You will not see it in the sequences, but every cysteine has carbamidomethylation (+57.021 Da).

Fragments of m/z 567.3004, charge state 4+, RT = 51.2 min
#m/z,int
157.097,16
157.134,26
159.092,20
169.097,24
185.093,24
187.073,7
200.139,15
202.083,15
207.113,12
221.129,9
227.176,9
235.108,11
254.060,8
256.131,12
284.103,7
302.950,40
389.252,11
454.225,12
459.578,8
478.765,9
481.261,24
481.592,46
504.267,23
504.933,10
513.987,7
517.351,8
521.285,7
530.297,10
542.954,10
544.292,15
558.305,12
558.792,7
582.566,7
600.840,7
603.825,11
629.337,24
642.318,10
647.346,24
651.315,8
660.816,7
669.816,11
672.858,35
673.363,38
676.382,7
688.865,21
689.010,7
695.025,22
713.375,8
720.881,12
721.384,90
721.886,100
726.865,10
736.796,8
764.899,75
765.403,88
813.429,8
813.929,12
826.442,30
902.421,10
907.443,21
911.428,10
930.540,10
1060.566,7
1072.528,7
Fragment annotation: 389.252 (y(4)); 517.351 (y(5)); 930.540 (y(9)); 530.297 (y(10) 2+); 603.825 (y(11) 2+); 647.346 (y(12) 2+); 720.881 (y(13) 2+); 826.442 (b(7)); 521.285 (y(10)-H2O 2+); 157.134 (a(2))
Proposed sequence: AIIRENEFSFEDNAIKGGKK 90%
Modifications: none
Mass error: -1.3 ppm
Intensity explained: 12%
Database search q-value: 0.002
Protein: Chromodomain-helicase-DNA-binding protein 3 (CHD3, Q12873)
Taxon: Homo sapiens
Order not fixed by the main ion series: A1-E7, D12-I15, G17-K20

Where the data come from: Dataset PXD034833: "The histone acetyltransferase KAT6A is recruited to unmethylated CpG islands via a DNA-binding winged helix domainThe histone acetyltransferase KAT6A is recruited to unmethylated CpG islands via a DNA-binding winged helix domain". The specimen is from Homo sapiens. Recorded for this sample: strain: HEK293; material: cells; extract: FLAG immunoprecipitation. The protease used was trypsin. The instrument was Q Exactive HF, and the fragmentation method was HCD.